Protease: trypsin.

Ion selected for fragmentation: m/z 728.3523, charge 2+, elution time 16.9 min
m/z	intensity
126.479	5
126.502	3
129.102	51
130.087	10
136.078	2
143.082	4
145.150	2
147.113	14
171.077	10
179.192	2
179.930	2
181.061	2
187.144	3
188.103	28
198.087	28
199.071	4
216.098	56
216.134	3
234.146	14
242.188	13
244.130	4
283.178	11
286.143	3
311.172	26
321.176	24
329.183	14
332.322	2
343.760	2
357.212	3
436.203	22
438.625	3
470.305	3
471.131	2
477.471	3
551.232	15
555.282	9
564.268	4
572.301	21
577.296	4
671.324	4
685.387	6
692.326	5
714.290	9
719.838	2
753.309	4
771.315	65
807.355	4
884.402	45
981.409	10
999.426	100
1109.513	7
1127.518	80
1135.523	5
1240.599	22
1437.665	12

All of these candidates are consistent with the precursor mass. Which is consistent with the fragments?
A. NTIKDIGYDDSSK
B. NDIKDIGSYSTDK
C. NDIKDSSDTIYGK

A, which is NTIKDIGYDDSSK. The counts of b and y ions that match are 18 for A, 2 for B and 2 for C.

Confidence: 99%
Fragment ions: 147.113 = y1 | 234.146 = y2 | 321.176 = y3 | 436.203 = y4 | 551.232 = y5 | 714.290 = y6 | 771.315 = y7 | 884.402 = y8 | 999.426 = y9 | 1127.518 = y10 | 564.268 = y10++ | 1240.599 = y11 | 671.324 = y12++ | 216.098 = b2 | 329.183 = b3 | 572.301 = b5 | 685.387 = b6 | 1135.523 = b10 | 129.102 = y1-H2O | 130.087 = y1-NH3 | 216.134 = y2-H2O | 753.309 = y7-H2O | 981.409 = y9-H2O | 1109.513 = y10-H2O | 198.087 = b2-H2O | 199.071 = b2-NH3 | 311.172 = b3-H2O | 555.282 = b5-NH3 | 188.103 = a2 | 719.838 = p-NH3++ | 242.188 = int IK | 244.130 = int KD | 357.212 = int IKD | 136.078 = imm. Y